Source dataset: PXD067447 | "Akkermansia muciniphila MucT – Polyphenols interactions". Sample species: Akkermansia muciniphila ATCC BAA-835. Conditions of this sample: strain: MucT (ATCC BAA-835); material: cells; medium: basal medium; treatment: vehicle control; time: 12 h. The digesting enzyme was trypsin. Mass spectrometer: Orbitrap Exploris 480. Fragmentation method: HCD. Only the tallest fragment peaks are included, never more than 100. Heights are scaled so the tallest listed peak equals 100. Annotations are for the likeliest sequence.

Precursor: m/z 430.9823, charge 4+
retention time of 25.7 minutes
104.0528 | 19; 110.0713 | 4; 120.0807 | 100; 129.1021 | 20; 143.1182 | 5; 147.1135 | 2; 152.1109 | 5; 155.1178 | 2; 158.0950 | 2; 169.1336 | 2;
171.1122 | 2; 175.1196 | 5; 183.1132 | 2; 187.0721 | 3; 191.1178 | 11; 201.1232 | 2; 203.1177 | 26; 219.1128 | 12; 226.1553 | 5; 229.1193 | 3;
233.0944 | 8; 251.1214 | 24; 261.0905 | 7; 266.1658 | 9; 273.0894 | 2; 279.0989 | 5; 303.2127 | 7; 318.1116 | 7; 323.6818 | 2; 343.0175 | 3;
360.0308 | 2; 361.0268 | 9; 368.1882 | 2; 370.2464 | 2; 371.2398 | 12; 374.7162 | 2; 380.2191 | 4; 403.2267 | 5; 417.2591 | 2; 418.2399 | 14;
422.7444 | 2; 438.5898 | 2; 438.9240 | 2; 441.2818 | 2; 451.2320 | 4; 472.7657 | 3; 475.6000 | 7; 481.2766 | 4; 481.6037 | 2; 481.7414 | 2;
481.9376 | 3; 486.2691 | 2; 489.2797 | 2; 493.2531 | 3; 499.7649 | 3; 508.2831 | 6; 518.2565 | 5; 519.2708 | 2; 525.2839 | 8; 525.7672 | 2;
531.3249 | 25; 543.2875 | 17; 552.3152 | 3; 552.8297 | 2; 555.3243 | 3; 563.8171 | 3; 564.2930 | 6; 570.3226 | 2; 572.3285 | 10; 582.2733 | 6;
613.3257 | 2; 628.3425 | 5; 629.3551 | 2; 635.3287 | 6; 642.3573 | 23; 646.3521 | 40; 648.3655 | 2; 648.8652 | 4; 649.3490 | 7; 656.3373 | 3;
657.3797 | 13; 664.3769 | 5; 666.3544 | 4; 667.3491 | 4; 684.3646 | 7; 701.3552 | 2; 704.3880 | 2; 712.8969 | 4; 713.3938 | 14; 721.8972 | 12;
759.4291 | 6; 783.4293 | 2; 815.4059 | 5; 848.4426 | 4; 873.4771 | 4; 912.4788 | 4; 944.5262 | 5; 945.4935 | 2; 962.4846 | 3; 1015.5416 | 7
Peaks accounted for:
147.1135  y1 +K
303.2127  y2 +R
152.1109  y2^2
418.2399  y3 +D
531.3249  y4 +L
266.1658  y4^2
646.3521  y5 +D
323.6818  y5^2
759.4291  y6 +I
380.2191  y6^2
873.4771  y7 +N
944.5262  y8 +A
472.7657  y8^2
1015.5416  y9 +A
508.2831  y9^2
572.3285  y10^2 +K
657.3797  y12^2 +GL
438.5898  y12^3
721.8972  y13^2 +E
481.6037  y13^3
525.2839  y14^3 +M
848.4426  b8
962.4846  b9 +N
481.7414  b9^2
129.1021  y1-18
628.3425  y5-18
499.7649  y9-17^2
563.8171  y10-17^2
648.3655  y12-18^2
648.8652  y12-17^2
712.8969  y13-18^2
713.3938  y13-17^2
251.1214  a2
143.1182  internal-GL-28
171.1122  internal-GL
187.0721  internal-EG
201.1232  internal-ID-28
229.1193  internal-ID
233.0944  internal-ME-28
261.0905  internal-ME
318.1116  internal-MEG
370.2464  internal-GLKA
104.0528  imm M
120.0807  imm F
438.9240  y12^3 13C
481.9376  y13^3 13C
Best hit: FMEGLKAANIDLDRK, 99%
Theoretical neutral mass: 1719.8978 Da
Precursor error: +1.3 ppm
Explained intensity: 62%
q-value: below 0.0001
Taxon: Akkermansia muciniphila
Precursor neutral mass: 1719.900 Da
Residues whose order the peaks leave open: G4-L5